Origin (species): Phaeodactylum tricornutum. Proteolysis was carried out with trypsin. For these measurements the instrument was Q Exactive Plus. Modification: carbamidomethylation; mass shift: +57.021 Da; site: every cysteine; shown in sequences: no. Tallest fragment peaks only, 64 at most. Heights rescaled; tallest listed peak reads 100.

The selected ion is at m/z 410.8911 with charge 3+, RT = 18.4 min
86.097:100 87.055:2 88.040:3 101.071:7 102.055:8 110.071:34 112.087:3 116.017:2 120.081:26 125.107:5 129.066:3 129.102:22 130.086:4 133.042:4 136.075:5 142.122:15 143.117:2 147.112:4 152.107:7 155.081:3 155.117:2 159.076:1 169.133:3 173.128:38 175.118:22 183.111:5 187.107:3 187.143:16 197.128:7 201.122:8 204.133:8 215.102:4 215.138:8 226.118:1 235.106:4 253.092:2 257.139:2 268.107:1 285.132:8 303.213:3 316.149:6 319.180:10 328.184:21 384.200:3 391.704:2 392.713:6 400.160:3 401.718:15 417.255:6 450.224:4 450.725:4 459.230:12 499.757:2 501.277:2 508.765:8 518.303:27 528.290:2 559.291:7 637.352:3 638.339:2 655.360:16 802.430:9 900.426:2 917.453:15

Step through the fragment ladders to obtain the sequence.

The uncharged mass of the precursor at m/z 410.8911 (3+) is 1229.651 Da.

y series, read from the C-terminus, starting from water plus a proton (19.018):
y1 175.118: +156.100 = R
y2 303.213: +128.095 = K
y3 417.255: +114.042 = N
y4 518.303: +101.048 = T
y5 655.360: +137.057 = H
y6 802.430: +147.070 = F
y7 917.453: +115.023 = D
Step from the last y ion to MH+: 313.21 = a gap (residues unknown)

That gives (313.21 Da)DFHTNKR; these steps do not settle the rest.

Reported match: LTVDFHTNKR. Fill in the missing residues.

313.21 Da is LTV, whose residues add up to 313.200.
Total: 1229.652 Da calculated, 1229.651 Da from the precursor.

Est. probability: 99%
Matched peaks:
imm L/I	86.097
imm N	87.055
imm D	88.040
imm H	110.071
imm R-NH3	112.087
imm F	120.081
int. TV-CO	173.128
y_1	175.118
int. TV-H2O	183.111
int. VD-CO	187.107
a_2	187.143
b_2-H2O	197.128
int. TV	201.122
int. VD	215.102
b_2	215.138
int. FH-CO	257.139
int. FH	285.132
y_2	303.213
int. TVD	316.149
y_5-H2O++	319.180
y_5++	328.184
y_6-H2O++	392.713
int. DFH	400.160
y_6++	401.718
y_3	417.255
y_7-H2O++	450.224
y_7-H2O++ isotope	450.725
y_7++	459.230
y_8-H2O++	499.757
y_4-NH3	501.277
y_8++	508.765
y_4	518.303
y_9++	559.291
y_5-H2O	637.352
y_5-NH3	638.339
y_5	655.360
y_6	802.430
y_7-NH3	900.426
y_7	917.453